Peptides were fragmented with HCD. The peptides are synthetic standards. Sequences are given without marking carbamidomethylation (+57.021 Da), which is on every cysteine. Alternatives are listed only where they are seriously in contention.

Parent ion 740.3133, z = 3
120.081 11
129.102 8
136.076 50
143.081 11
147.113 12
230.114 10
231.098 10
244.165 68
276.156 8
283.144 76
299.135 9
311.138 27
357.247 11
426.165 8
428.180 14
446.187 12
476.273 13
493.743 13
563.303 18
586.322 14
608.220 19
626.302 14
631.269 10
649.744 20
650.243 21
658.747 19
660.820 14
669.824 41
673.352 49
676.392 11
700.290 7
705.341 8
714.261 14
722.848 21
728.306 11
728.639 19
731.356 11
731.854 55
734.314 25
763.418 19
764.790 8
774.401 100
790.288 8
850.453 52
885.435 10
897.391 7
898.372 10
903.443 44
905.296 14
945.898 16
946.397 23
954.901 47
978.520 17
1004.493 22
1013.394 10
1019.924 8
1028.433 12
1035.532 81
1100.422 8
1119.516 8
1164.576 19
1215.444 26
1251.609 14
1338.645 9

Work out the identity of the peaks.
y1 147.113 | y2 244.165 | y3 357.247 | y5 586.322 | y6 673.352 | y7 774.401 | y8 903.443 | y9 1004.493 | y10 1119.516 | y16^2+ 897.391 | y17^2+ 954.901 | y18^2+ 1028.433 | b2 311.138 | b3 426.165 | b7 898.372 | b8 1013.394 | b9 1100.422 | b10 1215.444 | b10^2+ 608.220 | b11^2+ 658.747 | y1-18 129.102 | y8-18 885.435 | y9-18^2+ 493.743 | y17-18^2+ 945.898 | y17-17^2+ 946.397 | y18-17^2+ 1019.924 | b11-18^2+ 649.744 | b11-17^2+ 650.243 | b12-18^2+ 714.261 | b13-18^2+ 764.790 | a2 283.144 | precursor-18^3+ 734.314 | internal-TE 231.098 | imm. F 120.081 | imm. Y 136.076

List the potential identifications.
YFDNKDDDSDTETSNDLPK [0.99]

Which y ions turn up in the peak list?
y1, y2, y3, y5, y6, y7, y8, y9, y10, y16, y17 and y18.

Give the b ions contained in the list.
b2, b3, b7, b8, b9, b10 and b11.

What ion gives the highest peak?
The m/z 774.401 peak is y7, meaning the last 7 residues (TSNDLPK), charge 1+.

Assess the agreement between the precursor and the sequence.
The expected m/z is 740.3135, making the error -0.2 ppm.